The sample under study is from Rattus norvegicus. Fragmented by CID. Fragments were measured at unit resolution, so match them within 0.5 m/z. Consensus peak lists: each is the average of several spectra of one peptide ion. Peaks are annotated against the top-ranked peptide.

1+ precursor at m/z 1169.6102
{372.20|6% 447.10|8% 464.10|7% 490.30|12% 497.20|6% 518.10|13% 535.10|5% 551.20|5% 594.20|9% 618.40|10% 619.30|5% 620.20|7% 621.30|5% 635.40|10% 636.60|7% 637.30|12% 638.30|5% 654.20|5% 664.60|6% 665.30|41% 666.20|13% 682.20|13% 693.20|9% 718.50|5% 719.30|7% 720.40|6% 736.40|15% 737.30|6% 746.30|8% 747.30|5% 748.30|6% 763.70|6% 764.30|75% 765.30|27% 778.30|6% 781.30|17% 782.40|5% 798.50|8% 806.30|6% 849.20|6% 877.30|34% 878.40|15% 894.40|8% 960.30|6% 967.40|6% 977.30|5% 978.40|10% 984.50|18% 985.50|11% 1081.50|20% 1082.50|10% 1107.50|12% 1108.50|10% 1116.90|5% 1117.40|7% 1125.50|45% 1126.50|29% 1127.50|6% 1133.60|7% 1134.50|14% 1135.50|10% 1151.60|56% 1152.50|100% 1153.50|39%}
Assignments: {"635.40": "y5", "984.50": "y7", "682.20": "b5", "781.30": "b6", "1081.50": "y8-NH3", "665.30": "b5-NH3", "764.30": "b6-NH3", "877.30": "b7-NH3", "1151.60": "parent-H2O", "1152.50": "parent-NH3", "666.20": "b5-NH3 isotope", "765.30": "b6-NH3 isotope", "782.40": "b6 isotope", "878.40": "b7-NH3 isotope", "985.50": "y7 isotope", "1082.50": "y8-NH3 isotope"}
Candidates:
#1 ANWYFVLTR	very strong
Modifications: none; Elemental formula: C57H80N14O13; Calculated mass: 1168.6029 Da; Matched intensity: 51%; Protein: Medium-chain specific acyl-CoA dehydrogenase, mitochondrial (Acadm, P08503); Order taken from the database: A1-N2, W3-Y4, L7-R9